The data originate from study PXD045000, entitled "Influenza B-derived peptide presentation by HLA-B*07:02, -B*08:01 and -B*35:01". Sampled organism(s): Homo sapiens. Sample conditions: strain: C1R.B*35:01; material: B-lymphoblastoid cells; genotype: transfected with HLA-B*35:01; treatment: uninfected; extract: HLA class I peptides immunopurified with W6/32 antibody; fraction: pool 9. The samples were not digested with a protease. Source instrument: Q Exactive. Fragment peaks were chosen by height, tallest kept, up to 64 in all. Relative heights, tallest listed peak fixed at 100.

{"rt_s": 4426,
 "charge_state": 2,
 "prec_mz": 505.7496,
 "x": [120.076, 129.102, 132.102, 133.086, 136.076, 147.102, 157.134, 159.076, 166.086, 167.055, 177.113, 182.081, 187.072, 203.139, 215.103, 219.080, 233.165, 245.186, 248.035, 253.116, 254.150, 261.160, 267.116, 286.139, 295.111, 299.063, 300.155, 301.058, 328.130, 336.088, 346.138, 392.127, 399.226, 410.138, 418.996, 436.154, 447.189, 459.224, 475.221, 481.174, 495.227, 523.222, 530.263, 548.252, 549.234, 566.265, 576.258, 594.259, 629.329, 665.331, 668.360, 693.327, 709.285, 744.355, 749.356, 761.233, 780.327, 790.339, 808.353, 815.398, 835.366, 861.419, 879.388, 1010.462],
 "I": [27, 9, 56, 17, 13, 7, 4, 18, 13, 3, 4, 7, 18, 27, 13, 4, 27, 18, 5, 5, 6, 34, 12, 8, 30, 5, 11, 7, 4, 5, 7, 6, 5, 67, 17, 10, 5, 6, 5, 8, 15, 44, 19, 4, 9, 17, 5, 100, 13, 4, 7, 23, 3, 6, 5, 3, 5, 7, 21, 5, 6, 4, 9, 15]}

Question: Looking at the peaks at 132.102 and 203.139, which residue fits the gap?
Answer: With a residue mass of 71.037, alanine (A) matches the gap of 71.037.

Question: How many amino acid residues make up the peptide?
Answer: It contains 9 residues.

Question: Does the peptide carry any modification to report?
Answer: Yes (oxidation on M1).

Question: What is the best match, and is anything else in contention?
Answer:
1. M(+15.99)FDLAVDAL (secure)

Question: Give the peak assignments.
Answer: 132.10 is y1, 159.08 is int. DA-CO, 187.07 is int. DA, 203.14 is y2, 215.10 is int. VD, 267.12 is a2, 286.14 is int. AVD, 295.11 is b2, 300.16 is y3-H2O, 346.14 is b3-CH4SO, 392.13 is b3-H2O, 399.23 is y4-H2O, 410.14 is b3, 459.22 is b4-CH4SO, 495.23 is a4, 523.22 is b4, 530.26 is b5-CH4SO, 566.27 is a5, 594.26 is b5, 629.33 is b6-CH4SO, 665.33 is a6, 693.33 is b6, 744.36 is b7-CH4SO, 790.34 is b7-H2O, 808.35 is b7, 815.40 is b8-CH4SO, 879.39 is b8

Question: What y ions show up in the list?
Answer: y1 and y2.

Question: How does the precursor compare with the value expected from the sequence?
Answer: The theoretical m/z is 505.7468, which gives an error of +5.5 ppm.

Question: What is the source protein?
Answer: Prostaglandin reductase 3 (PTGR3, Q8N4Q0), residues 252 to 260.

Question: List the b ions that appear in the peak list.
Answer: b2, b3, b4, b5, b6, b7 and b8.